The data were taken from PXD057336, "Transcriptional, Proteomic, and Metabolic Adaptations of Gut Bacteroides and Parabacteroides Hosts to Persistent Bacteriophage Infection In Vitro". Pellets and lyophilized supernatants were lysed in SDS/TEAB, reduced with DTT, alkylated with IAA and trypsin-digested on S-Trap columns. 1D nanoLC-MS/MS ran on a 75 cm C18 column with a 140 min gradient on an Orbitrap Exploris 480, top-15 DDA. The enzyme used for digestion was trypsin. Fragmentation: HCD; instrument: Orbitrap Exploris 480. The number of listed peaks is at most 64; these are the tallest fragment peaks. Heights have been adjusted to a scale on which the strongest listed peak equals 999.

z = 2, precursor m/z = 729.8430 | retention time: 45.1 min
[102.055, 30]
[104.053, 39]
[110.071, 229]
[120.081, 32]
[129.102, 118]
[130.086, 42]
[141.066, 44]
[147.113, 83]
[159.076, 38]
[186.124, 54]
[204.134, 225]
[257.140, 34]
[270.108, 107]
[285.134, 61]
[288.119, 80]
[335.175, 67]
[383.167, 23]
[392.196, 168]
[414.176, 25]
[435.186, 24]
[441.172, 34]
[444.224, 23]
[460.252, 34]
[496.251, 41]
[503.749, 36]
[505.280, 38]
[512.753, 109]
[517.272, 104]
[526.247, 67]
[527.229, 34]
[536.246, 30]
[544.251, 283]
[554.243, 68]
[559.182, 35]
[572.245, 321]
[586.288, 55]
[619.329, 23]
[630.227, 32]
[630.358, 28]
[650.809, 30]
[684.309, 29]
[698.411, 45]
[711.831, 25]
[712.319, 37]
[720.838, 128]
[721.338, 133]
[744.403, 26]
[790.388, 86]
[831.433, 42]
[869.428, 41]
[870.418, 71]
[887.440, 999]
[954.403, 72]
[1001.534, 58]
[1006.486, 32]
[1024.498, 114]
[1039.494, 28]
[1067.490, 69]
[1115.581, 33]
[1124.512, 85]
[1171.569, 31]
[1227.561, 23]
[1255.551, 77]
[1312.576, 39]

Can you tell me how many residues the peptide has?
Length: 14 residues.

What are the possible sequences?
GTEFHPGNNIGMGK
Match confidence: 0.99

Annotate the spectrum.
147.113 y1, 204.134 y2, 335.175 y3, 392.196 y4, 505.280 y5, 619.329 y6, 790.388 y8, 887.440 y9, 444.224 y9++, 1024.498 y10, 512.753 y10++, 1171.569 y11, 586.288 y11++, 650.809 y12++, 159.076 b2, 288.119 b3, 435.186 b4, 572.245 b5, 954.403 b9, 1067.490 b10, 1124.512 b11, 1255.551 b12, 1312.576 b13, 129.102 y1-H2O, 130.086 y1-NH3, 186.124 y2-H2O, 870.418 y9-NH3, 141.066 b2-H2O, 270.108 b3-H2O, 544.251 a5, 1039.494 a10, 1227.561 a12, 720.838 precursor-H2O++, 257.140 internal FH-CO, 285.134 internal FH, 383.167 internal PGNN, 414.176 internal EFH, 496.251 internal PGNNI, 102.055 imm E, 104.053 imm M, 110.071 imm H, 120.081 imm F, 721.338 precursor-H2O++ isotope

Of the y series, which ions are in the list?
y1, y2, y3, y4, y5, y6, y8, y9, y10, y11 and y12.

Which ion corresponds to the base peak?
The ion observed at m/z 887.440 is y9. It represents the last 9 residues (PGNNIGMGK), charge 1+.